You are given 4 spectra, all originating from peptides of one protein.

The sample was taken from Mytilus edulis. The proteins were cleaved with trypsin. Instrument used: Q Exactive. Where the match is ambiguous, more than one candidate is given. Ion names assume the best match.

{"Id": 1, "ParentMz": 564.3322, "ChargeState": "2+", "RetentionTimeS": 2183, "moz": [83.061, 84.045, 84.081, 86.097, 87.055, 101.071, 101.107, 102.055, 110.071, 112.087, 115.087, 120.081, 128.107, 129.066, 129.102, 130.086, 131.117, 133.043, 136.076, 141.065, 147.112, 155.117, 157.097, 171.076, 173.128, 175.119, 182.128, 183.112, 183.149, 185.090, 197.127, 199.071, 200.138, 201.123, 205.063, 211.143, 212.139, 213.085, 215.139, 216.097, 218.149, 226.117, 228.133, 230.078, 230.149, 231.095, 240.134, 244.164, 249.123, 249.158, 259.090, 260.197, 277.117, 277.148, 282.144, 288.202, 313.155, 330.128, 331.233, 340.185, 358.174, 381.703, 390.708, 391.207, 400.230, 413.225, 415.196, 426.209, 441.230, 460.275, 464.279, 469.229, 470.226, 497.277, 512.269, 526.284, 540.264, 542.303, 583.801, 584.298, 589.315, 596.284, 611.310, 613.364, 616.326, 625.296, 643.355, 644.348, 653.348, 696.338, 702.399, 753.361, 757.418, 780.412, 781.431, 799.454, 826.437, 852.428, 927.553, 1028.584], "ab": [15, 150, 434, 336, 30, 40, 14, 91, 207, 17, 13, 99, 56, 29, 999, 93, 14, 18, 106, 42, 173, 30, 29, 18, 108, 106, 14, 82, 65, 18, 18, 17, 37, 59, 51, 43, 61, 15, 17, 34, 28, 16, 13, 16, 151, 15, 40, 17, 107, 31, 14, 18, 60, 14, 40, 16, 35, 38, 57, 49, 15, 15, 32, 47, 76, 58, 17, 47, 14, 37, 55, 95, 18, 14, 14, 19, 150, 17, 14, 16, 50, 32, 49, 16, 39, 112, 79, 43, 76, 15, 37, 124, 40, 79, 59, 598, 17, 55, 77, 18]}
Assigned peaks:
147.112 y1 +K
260.197 y2 +L
331.233 y3 +A
460.275 y4 +E
589.315 y5 +E
702.399 y6 +I
799.454 y7 +P
400.230 y7++
927.553 y8 +K
464.279 y8++
201.123 b2 +VT
129.102 y1-H2O
130.086 y1-NH3
183.112 b2-H2O
780.412 b7-NH3
390.708 b7-NH3++
173.128 a2
330.128 internal EEA
340.185 internal PIE
469.229 internal PIEE
540.264 internal PIEEA
653.348 internal PIEEAL
84.045 immonium E-H2O
84.081 immonium K-NH3
86.097 immonium L/I
101.107 immonium K
102.055 immonium E
Top candidate: VTKPIEEALK (prob. 90%)

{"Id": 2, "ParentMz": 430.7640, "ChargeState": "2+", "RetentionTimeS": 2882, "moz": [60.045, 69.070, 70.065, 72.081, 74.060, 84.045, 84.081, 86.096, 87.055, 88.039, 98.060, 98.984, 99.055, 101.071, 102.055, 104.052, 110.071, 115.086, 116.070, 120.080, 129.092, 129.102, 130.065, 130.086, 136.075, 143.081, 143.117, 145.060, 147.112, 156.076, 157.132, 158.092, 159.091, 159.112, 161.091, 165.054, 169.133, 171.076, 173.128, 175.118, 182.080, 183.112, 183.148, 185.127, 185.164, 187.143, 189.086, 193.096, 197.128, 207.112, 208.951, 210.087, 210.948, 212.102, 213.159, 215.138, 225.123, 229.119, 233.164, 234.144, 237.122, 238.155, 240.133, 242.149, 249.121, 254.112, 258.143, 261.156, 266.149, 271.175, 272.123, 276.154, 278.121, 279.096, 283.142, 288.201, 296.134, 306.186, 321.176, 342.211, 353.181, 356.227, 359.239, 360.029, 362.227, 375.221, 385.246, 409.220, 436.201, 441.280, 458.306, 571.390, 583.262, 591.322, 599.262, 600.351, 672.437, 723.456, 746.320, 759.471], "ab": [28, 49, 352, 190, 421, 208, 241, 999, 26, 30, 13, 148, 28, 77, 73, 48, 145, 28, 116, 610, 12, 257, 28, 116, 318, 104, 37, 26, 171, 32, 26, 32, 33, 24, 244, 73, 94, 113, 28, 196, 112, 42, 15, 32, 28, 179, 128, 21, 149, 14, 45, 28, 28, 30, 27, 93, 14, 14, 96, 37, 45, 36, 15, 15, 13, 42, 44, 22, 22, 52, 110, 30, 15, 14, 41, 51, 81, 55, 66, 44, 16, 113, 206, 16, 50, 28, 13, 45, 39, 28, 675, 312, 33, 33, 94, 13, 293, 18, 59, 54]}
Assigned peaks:
175.118 y1 +R
288.201 y2 +L
359.239 y3 +A
458.306 y4 +V
571.390 y5 +I
672.437 y6 +T
759.471 y7 +S
189.086 b2 +TS
158.092 y1-NH3
271.175 y2-NH3
342.211 y3-NH3
441.280 y4-NH3
171.076 b2-H2O
272.123 b3-H2O
74.060 a1
161.091 a2
157.132 internal AL-CO
185.127 internal AL
185.164 internal IV-CO
187.143 internal TI-CO
197.128 internal TI-H2O
213.159 internal IV
215.138 internal TI
60.045 immonium S
72.081 immonium V
86.096 immonium L/I
Top candidate: TSTIVALR (prob. 99%)

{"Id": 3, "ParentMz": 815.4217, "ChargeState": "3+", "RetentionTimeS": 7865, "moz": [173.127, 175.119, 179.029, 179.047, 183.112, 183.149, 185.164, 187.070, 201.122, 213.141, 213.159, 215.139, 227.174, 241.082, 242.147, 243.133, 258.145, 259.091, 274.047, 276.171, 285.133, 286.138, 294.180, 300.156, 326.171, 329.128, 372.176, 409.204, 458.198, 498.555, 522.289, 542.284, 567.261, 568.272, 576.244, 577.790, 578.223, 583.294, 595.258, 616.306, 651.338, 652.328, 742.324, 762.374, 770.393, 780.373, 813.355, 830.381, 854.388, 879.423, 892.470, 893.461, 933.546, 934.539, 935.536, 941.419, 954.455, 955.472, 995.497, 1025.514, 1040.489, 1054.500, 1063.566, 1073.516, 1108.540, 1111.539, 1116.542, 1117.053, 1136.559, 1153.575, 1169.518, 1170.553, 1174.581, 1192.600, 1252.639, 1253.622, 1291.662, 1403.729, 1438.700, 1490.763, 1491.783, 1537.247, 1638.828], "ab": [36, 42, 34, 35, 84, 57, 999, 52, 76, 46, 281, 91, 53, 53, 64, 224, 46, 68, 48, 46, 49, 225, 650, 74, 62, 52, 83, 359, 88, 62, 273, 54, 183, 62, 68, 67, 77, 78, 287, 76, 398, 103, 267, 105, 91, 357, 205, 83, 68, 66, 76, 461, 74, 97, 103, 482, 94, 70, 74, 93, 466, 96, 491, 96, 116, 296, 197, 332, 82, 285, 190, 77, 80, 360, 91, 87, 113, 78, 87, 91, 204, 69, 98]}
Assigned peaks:
294.180 y2 +FK
409.204 y3 +D
522.289 y4 +I
651.338 y5 +E
326.171 y5++
780.373 y6 +E
893.461 y7 +L
1063.566 y9 +GL
1192.600 y10 +E
1291.662 y11 +V
1490.763 y13 +AQ
1116.542 y20++
213.159 b2 +VL
1025.514 b10
1153.575 b11 +Q
1252.639 b12 +V
1438.700 b14 +EG
276.171 y2-H2O
762.374 y6-H2O
1174.581 y10-H2O
1136.559 b11-NH3
185.164 a2
173.127 internal LS-CO
183.112 internal LS-H2O
187.070 internal EG
201.122 internal LS
215.139 internal LE-CO
227.174 internal LL
241.082 internal EE-H2O
243.133 internal LE
259.091 internal EE
285.133 internal HF
286.138 internal VEG
300.156 internal EGL
372.176 internal LEE
1117.053 y20++ isotope
Top candidate: VLSANNAHFAQVEGLLEEIDFK (prob. 99%)

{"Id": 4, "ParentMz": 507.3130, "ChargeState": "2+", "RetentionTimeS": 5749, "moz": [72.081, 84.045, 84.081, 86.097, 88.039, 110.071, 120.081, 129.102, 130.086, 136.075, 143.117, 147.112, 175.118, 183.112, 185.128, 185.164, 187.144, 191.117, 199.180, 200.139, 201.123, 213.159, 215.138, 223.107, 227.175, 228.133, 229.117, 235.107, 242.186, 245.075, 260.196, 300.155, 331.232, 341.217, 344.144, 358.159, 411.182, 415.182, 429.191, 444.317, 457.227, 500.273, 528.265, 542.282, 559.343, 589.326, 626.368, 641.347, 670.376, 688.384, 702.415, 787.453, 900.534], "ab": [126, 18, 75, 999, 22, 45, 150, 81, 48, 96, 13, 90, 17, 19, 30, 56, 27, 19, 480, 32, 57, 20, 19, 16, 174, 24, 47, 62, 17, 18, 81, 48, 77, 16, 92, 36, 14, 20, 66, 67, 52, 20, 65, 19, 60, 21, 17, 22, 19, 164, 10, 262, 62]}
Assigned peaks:
147.112 y1 +K
260.196 y2 +L
331.232 y3 +A
444.317 y4 +I
559.343 y5 +D
688.384 y6 +E
787.453 y7 +V
900.534 y8 +L
227.175 b2 +LL
129.102 y1-H2O
130.086 y1-NH3
242.186 y2-H2O
670.376 y6-H2O
199.180 a2
185.128 internal IA
185.164 internal LV-CO
201.123 internal VE-CO
213.159 internal LV
229.117 internal VE
245.075 internal ED
300.155 internal DIA
344.144 internal VED
358.159 internal EDI
457.227 internal LVED
72.081 immonium V
84.045 immonium E-H2O
84.081 immonium K-NH3
86.097 immonium L/I
88.039 immonium D
Top candidate: LLVEDIALK (prob. 99%)

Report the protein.
Hypoxia up-regulated protein 1 (MEDL_67483, A0A8S3VM98).

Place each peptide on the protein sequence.
TSTIVALR (58-65), VLSANNAHFAQVEGLLEEIDFK (283-304), VTKPIEEALK (323-332), LLVEDIALK (793-801).

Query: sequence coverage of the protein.
5% of the sequence (49 out of 913 residues).